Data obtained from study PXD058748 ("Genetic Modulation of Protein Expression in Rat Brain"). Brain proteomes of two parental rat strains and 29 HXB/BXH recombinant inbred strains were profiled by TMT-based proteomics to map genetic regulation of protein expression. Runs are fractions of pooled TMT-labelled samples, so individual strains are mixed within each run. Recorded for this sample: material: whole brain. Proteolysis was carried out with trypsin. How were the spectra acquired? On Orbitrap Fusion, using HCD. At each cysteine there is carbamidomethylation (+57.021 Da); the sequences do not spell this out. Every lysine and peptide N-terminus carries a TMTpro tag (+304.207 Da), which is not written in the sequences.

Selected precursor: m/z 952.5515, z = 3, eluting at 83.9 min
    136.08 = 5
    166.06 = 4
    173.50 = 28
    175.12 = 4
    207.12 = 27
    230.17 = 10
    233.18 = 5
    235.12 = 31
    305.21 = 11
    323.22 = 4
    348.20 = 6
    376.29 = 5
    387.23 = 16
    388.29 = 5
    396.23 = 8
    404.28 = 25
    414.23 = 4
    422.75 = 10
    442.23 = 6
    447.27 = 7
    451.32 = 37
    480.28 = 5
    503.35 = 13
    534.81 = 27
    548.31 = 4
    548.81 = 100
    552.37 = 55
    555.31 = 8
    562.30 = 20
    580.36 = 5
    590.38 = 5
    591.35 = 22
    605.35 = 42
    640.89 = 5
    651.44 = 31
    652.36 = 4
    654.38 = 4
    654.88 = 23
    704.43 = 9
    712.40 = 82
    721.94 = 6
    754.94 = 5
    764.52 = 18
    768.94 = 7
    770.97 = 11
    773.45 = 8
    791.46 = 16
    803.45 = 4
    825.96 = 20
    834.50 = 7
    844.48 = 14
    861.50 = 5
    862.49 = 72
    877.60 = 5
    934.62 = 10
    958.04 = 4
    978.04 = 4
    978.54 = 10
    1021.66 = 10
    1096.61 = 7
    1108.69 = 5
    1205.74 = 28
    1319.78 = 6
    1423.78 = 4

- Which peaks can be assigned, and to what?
  207.12 int(PH-CO), 235.12 int(PH), 305.21 whole tag, 348.20 int(PHL), 376.29 a1, 404.28 b1, 442.23 int(VDIN), 447.27 int(PHLV), 451.32 y1, 503.35 b2, 548.81 b8 2+, 552.37 y2, 555.31 int(PSSGLL), 562.30 int(PHLVD), 590.38 b3, 605.35 b9 2+, 651.44 y3, 654.88 b10 2+, 704.43 b4, 712.40 b11 2+, 764.52 y4, 768.94 b12 2+, 773.45 b5-H2O, 791.46 b5, 825.96 b13 2+, 834.50 a6, 844.48 b6-H2O, 862.49 b6, 877.60 y5, 934.62 y6, 1021.66 y7, 1096.61 b8, 1108.69 y8, 1205.74 y9, 1319.78 y10, 1423.78 b11

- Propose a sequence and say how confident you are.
  VVSNSAPHLVDINPSSGLLVTK
Reliability: high

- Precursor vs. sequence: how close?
  m/z (calc) = 952.5544; error = -3.0 ppm.